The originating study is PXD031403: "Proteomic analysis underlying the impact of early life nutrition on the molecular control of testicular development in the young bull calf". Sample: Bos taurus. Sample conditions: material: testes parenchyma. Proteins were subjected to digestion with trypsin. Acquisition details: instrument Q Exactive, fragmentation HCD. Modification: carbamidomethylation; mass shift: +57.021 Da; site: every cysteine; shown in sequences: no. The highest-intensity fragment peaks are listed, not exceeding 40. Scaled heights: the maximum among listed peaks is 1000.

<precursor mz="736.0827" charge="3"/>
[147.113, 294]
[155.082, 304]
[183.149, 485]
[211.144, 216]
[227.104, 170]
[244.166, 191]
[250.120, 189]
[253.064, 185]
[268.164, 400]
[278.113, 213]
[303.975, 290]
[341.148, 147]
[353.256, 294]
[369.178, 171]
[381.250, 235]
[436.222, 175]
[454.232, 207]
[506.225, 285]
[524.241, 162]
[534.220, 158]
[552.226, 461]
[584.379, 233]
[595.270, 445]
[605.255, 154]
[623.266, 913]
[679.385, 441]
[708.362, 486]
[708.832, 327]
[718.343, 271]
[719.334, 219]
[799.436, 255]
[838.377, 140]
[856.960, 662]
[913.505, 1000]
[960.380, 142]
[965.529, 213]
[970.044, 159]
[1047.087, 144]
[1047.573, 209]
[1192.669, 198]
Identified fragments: 147.113 = y1+, 244.166 = y4++, 584.379 = y5+, 799.436 = y14++, 856.960 = y15++, 913.505 = y16++, 970.044 = y17++, 679.385 = y18+++, 1047.087 = y19++, 268.164 = b3+, 381.250 = b4+, 353.256 = a4+
Peptide call: IGPILDTDALQEEVKPVLQK (90%)
Chemical formula: C99H168N24O32
Bond coverage: 9 of 19
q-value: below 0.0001
Source protein: Protein phosphatase 2 scaffold subunit Abeta (PPP2R1B, A0AAA9T6W7)
Location: 665-684
Observed mass: 2205.226 Da
Order not shown by the fragments: T7-K15, V17-Q19